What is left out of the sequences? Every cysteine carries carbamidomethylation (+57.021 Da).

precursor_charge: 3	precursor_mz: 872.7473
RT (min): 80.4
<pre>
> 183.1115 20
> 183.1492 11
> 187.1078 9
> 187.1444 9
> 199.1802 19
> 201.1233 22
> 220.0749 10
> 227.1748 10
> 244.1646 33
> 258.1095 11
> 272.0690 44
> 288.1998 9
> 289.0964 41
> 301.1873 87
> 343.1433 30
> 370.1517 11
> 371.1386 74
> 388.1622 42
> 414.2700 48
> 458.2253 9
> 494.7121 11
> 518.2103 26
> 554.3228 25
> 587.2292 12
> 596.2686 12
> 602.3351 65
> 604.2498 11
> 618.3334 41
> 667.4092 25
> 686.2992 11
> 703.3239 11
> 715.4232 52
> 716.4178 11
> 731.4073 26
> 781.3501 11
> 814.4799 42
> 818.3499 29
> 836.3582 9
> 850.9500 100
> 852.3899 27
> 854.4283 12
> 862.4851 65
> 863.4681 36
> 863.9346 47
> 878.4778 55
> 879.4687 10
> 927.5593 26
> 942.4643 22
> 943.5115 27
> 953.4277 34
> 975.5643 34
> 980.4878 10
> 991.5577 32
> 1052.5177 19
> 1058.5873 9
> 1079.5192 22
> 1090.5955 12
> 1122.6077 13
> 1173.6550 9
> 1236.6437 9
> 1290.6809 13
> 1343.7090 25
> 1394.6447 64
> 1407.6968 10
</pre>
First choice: QCVFSVDTSNAGNNM[+15.9949]LFIGMIGPK
Assignment confidence: possible
Other possibilities: QCVFSVDTSNAGNNMLFIGM[+15.9949]IGPK (possible)
These differ only in where the modification sits.
Protein's organism: Dreissena polymorpha
Fragment ions, taking the likeliest candidate: y3 (301.1873); b3-NH3 (371.1386); y8 (862.4851); y6 (602.3351); y7 (715.4232); y4 (414.2700); b2-NH3 (272.0690); b3 (388.1622); b2 (289.0964); y9 (975.5643); y2 (244.1646); b7-H2O (818.3499); b4-NH3 (518.2103); y13-CH4SO (1343.7090); y10 (1122.6077); b3-H2O (370.1517); b5-H2O (604.2498); b6-H2O (703.3239); y13 (1407.6968); b7 (836.3582); y11 (1236.6437); SV internal (187.1078)

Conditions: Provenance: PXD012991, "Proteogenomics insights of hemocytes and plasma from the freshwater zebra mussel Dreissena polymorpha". Species of origin: Dreissena polymorpha. The peptides result from digestion with trypsin. Tandem mass spectra were obtained on Q Exactive.